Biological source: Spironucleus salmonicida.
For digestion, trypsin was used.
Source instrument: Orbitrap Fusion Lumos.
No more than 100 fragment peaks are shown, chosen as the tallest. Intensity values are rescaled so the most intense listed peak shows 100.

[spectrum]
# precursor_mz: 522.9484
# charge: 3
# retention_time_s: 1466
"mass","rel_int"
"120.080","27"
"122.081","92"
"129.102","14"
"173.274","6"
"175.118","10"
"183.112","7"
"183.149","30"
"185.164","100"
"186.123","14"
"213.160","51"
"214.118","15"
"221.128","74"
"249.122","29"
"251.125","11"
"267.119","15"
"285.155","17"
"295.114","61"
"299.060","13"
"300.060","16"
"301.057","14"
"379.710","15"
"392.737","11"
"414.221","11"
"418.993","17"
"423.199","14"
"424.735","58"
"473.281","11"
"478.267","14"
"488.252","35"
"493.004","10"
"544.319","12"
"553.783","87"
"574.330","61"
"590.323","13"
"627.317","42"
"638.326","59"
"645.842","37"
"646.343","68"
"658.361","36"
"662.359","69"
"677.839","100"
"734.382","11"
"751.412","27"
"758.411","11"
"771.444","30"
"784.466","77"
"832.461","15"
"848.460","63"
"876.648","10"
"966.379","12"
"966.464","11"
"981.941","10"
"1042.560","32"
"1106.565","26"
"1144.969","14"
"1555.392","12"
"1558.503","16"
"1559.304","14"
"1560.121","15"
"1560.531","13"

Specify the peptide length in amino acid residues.
Length: 14 residues.

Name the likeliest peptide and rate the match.
  VLTFSGNPISKTM(ox)R (99%)

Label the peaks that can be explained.
175.12 y1
423.20 y3
638.33 y5
751.41 y6
848.46 y7
424.74 y7++
1106.57 y10
553.78 y10++
627.32 y11++
677.84 y12++
734.38 y13++
213.16 b2
574.33 y5-CH4SO
784.47 y7-CH4SO
392.74 y7-CH4SO++
1042.56 y10-CH4SO
645.84 y12-CH4SO++
185.16 a2
120.08 imm. F

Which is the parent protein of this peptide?
Leucine-rich repeat protein (SS50377_14635, V6LLL3), residues 167 to 180.

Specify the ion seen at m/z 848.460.
The ion y7 gives the peak at m/z 848.460; it corresponds to the last 7 residues (PISKTMR), charge 1+.

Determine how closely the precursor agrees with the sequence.
Calculated m/z 522.9485 implies an error of -0.1 ppm.